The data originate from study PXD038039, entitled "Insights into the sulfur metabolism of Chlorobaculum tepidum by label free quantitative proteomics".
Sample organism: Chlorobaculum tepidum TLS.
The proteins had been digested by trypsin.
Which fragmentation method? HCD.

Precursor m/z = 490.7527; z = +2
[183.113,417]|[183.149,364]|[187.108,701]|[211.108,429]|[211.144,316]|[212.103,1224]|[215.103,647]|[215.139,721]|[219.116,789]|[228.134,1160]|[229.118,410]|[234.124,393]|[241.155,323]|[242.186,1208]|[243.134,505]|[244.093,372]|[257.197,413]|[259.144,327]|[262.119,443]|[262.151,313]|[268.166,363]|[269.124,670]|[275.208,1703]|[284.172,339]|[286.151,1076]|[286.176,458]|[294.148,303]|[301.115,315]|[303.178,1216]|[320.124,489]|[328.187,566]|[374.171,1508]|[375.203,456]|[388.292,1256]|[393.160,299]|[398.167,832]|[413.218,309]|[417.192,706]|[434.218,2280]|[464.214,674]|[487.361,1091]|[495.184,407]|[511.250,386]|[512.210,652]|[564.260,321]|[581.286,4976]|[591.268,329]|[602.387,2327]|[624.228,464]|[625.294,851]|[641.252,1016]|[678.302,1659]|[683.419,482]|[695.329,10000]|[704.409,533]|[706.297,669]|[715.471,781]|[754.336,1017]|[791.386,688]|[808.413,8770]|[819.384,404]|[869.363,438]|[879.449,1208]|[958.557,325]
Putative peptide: TALNFMQR, probability 99%
Precursor error: -0.1 ppm | Cleavages seen: 6 of 7 | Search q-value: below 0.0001 | Protein match: Probable nicotinate-nucleotide pyrophosphorylase [carboxylating] (nadC, Q8KB55)
Peaks accounted for: 228.134 -> LN internal; 234.124 -> NF-CO internal; 262.119 -> NF internal; 268.166 -> b3-H2O; 286.151 -> y2-NH3; 286.176 -> b3; 303.178 -> y2; 375.203 -> LNF internal; 393.160 -> NFM internal; 417.192 -> y3-NH3; 434.218 -> y3; 564.260 -> y4-NH3; 581.286 -> y4; 678.302 -> y5-NH3; 695.329 -> y5; 791.386 -> y6-NH3; 808.413 -> y6; 879.449 -> y7
Probably mixed in: IPNGENELDVLKK (3+, m/z 490.27): 211.144 -> b2; 275.208 -> y2; 388.292 -> y3; 487.361 -> y4; 511.250 -> b5; 602.387 -> y5; 625.294 -> b6; 715.471 -> y6; 754.336 -> b7; 958.557 -> y8